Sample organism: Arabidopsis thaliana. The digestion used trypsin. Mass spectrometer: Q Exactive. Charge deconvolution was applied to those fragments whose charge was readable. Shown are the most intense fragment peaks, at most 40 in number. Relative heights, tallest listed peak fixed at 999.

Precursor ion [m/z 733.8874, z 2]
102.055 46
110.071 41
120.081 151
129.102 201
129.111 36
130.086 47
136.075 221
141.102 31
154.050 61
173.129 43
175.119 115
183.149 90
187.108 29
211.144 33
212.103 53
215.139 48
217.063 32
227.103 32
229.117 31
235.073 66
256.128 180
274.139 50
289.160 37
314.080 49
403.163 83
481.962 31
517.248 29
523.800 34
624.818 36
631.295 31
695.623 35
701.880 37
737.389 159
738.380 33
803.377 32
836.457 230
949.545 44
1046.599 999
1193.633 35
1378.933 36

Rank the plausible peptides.
VSSM[Oxidation]PIVTFSIGGR
Probability correct: 99%
Not ruled out: none

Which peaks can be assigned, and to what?
immonium F: 120.08
immonium R: 129.11
y1+: 175.12
internal-PI-CO: 183.15
b2+: 187.11
internal-PI: 211.14
internal-SM[Oxidation]-H2O: 217.06
internal-SM[Oxidation]: 235.07
b3-H2O+: 256.13
b3+: 274.14
y3+: 289.16
b4-H2O+: 403.16
y10++: 523.80
y7+: 737.39
y8+: 836.46
y9+: 949.55
y10+: 1046.60
y11+: 1193.63